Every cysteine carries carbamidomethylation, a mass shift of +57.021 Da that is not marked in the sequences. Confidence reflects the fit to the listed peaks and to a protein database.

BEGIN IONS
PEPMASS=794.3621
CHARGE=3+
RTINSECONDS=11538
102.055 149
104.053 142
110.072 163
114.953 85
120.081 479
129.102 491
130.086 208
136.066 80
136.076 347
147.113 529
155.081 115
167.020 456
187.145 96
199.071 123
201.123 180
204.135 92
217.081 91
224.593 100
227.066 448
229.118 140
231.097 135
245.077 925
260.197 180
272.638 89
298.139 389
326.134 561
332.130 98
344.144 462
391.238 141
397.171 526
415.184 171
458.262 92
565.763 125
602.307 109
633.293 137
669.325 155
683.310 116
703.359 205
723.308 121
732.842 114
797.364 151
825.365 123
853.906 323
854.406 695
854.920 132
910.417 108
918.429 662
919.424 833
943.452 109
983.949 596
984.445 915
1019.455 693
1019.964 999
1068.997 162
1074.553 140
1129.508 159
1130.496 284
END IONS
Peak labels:
mz,ion
147.113,y1 +K
260.197,y2 +I
391.238,y3 +M
732.842,y12^2
797.364,y13^2 +E
853.906,y14^2 +L
918.429,y15^2 +E
983.949,y16^2 +M
1068.997,y18^2 +VA
245.077,b2 +ED
344.144,b3 +V
415.184,b4 +A
129.102,y1-H2O
130.086,y1-NH3
227.066,b2-H2O
326.134,b3-H2O
397.171,b4-H2O
102.055,a1
217.081,a2
104.053,imm. M
984.445,y16^2 M+1
Hits:
- EDVAMELERVGEDEEQMMIK, confident, 99%
Modified residues: none
Error: +2.0 ppm
Intensity explained: 48%
Bonds covered: 10 of 19
From protein: Methyl-CpG-binding domain protein 4 (MBD4, O95243)
Position in protein: 37-56
Protein's organism: Homo sapiens
Residues whose order the peaks leave open: E1-D2, R9-M17

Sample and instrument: Origin (species): Homo sapiens. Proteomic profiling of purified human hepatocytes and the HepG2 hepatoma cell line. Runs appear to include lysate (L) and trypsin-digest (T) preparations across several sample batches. Sample details: method: Q Exactive, LC-MS/MS. Digestion was done with trypsin. Fragmented by HCD.